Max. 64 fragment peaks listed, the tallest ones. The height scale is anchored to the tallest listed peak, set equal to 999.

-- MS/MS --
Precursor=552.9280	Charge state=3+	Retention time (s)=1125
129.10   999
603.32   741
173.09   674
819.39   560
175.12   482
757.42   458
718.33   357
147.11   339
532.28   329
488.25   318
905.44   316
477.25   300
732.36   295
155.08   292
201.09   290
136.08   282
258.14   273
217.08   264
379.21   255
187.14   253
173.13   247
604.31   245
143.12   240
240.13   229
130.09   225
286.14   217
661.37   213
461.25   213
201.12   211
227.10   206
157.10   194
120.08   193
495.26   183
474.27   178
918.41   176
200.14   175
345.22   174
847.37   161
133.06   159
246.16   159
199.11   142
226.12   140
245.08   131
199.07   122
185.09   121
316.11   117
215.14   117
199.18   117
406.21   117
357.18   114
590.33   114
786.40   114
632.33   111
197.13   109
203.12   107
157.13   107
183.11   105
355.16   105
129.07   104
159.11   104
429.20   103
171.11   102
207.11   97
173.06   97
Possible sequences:
1) EKAPSPEAEDEEVAR (prob. 0.99)
Modifications: none
Monoisotopic mass: 1655.7639 Da
Mass error: -1.0 ppm
Matched intensity: 22%
Bond coverage: 9 of 14
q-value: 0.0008
Protein's organism: Mus musculus
Stretches of unproven order: E1-K2, A3-E7
Fragment matches: {"y1": 175.12, "b2-H2O": 240.13, "y2": 246.16, "b2": 258.14, "AED internal": 316.11, "y3": 345.22, "y4": 474.27, "b5-H2O": 495.26, "y5": 603.32, "y6": 718.33, "y7": 847.37, "y8": 918.41}
Apparently also in the isolation window: DGLSEAAAQSR/2 at m/z 552.77, with b2 173.06, b3 286.14, y4 461.25, y5 532.28, y7 732.36, y8 819.39

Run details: Source organism: Mus musculus. Sample details: material: kidney mitochondrial membranes; genotype: wild type; health: healthy; time: age 4-5 weeks. enzyme=trypsin. Fragmentation by HCD; spectra measured on Q Exactive HF.